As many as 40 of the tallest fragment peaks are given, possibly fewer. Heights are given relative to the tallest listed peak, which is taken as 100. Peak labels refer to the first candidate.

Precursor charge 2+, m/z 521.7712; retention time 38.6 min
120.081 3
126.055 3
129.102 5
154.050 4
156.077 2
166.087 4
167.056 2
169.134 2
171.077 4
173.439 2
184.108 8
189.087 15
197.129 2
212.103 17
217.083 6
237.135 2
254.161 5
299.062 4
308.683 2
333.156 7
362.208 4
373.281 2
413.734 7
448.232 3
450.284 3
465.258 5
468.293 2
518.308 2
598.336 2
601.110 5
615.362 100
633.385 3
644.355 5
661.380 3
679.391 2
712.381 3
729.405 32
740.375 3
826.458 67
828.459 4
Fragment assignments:
166.087 → y1 +F
362.208 → y3 +PV
518.308 → y4 +R
615.362 → y5 +P
729.405 → y6 +N
826.458 → y7 +P
413.734 → y7²⁺
217.083 → b2 +SE
598.336 → y5-NH3
712.381 → y6-NH3
189.087 → a2
169.134 → internal PV-CO
184.108 → internal PN-CO
197.129 → internal PV
212.103 → internal PN
254.161 → internal PR
450.284 → internal PRPV
465.258 → internal PNPR
661.380 → internal PNPRPV
120.081 → imm F
Ranked matches: {"SEPNPRPVF": "99%"}
Mods: none | Elemental formula: C47H71N13O14 | Monoisotopic mass: 1041.5243 Da | Precursor mass error: +3.4 ppm | Share of listed intensity explained: 81% | Cleavages seen: 6 of 8

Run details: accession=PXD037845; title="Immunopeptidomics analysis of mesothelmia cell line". The biological source of the sample is Homo sapiens. Enzyme field: none; sample not digested. Which instrument? Orbitrap Fusion.